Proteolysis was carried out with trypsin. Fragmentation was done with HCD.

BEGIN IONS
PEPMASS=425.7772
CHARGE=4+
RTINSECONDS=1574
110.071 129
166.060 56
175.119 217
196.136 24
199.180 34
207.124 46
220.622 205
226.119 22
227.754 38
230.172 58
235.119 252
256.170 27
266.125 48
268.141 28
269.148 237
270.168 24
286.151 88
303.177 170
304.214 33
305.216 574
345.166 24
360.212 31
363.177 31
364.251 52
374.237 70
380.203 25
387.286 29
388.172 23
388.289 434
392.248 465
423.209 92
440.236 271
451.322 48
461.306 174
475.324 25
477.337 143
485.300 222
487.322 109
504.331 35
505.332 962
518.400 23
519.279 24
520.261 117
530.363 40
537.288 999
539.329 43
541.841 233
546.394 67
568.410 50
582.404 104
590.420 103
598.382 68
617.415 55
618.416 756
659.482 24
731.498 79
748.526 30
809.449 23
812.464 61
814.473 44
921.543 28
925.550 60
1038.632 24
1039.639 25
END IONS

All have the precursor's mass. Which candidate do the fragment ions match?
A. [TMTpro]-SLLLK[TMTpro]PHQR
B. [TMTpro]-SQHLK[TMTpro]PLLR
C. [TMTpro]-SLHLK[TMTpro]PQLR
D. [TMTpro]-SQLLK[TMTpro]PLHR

A, sequence [TMTpro]-SLLLK[TMTpro]PHQR.

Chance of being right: 99%
Fragment assignments: 110.071 is Imm-H | 175.119 is y1 | 207.124 is int(PH-CO) | 220.622 is y3^2+ | 235.119 is int(PH) | 266.125 is int(HQ) | 269.148 is y4^2+ | 286.151 is y2-NH3 | 303.177 is y2 | 305.216 is cleaved tag | 363.177 is int(PHQ) | 364.251 is a1 | 392.248 is b1 | 423.209 is y3-NH3 | 440.236 is y3 | 477.337 is a2 | 485.300 is y5^2+ | 487.322 is b2-H2O | 505.332 is b2 | 518.400 is int(LK[TMTpro]-CO) | 519.279 is y4-H2O | 520.261 is y4-NH3 | 530.363 is int(K[TMTpro]P) | 537.288 is y4 | 541.841 is y6^2+ | 546.394 is int(LK[TMTpro]) | 582.404 is b5^2+ | 590.420 is a3 | 598.382 is y7^2+ | 618.416 is b3 | 659.482 is int(LLK[TMTpro]) | 731.498 is b4